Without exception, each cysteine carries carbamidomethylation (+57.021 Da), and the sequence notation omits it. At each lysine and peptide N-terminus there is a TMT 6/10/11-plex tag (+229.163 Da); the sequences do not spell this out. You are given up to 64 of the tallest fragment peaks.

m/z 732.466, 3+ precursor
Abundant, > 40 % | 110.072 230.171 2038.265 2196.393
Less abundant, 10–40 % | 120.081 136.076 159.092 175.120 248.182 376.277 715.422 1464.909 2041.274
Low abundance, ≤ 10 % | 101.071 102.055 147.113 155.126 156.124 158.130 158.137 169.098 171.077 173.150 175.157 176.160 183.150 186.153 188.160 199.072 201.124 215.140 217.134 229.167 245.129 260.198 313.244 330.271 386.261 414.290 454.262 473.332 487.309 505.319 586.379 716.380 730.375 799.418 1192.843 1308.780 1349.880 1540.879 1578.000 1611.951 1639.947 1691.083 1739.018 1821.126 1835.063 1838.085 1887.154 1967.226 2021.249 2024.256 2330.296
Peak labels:
376.277: y1 +K
505.319: y2 +E
1349.880: b5
1464.909: b6 +D
1578.000: b7 +L
1691.083: b8 +L
487.309: y2-H2O
102.055: immonium E
136.076: immonium Y
230.171: tag ion
Peptide matches: {"YKKLEDLLEK": "90%"}
Modifications: only the fixed ones; Theoretical neutral mass: 2194.3748 Da; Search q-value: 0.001; Protein match: Negative elongation factor B (NELFB, Q8WX92); Position in protein: 90-99; Taxon: Homo sapiens

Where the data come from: Sample source (organism): Homo sapiens. Proteins were proteolysed with trypsin. Which instrument? Q Exactive HF-X. Fragment peaks have been charge-reduced to 1+ wherever their charge could be determined.